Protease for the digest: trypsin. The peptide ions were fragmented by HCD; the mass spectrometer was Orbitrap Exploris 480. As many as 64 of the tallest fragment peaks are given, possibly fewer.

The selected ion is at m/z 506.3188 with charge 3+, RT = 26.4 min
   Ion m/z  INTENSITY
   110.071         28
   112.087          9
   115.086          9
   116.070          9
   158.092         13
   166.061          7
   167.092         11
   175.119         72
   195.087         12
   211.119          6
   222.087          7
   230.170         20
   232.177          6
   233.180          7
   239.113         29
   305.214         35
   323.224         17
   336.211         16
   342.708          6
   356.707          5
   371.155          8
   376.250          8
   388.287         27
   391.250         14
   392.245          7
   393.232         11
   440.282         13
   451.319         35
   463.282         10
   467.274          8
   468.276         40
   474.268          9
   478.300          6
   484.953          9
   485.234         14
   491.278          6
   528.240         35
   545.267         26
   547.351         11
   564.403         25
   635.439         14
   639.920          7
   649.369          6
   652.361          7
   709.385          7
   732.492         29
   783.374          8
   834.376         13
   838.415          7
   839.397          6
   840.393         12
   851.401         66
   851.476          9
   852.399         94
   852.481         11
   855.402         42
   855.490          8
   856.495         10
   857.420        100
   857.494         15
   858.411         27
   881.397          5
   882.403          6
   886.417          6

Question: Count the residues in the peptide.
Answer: 8 residues long.

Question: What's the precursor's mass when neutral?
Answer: 1515.935 Da, obtained as 3 × (m/z − 1.00728).

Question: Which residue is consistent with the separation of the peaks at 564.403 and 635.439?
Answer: Spacing 71.036 -> alanine (A), residue mass 71.037.

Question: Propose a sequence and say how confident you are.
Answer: THK[+304.2071]NPALK[+304.2071]
Certainty: very high, 99%

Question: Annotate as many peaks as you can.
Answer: imm. H at 110.071; a2 at 211.119; b2 at 239.113; intact tag at 305.214; b3(2+) at 336.211; b4(2+) at 393.232; y1 at 451.319; b6-18(2+) at 468.276; y2 at 564.403; y3 at 635.439; y6(2+) at 639.920; y4 at 732.492

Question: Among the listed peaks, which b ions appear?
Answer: b2, b3 and b4.

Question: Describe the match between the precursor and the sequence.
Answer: -2.4 ppm, based on a calculated m/z of 506.3200.

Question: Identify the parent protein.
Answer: Adenylyl cyclase-associated protein 1 (CAP1, Q01518), residues 280 to 287.

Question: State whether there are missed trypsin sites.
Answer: Count: 1. Location: after K3.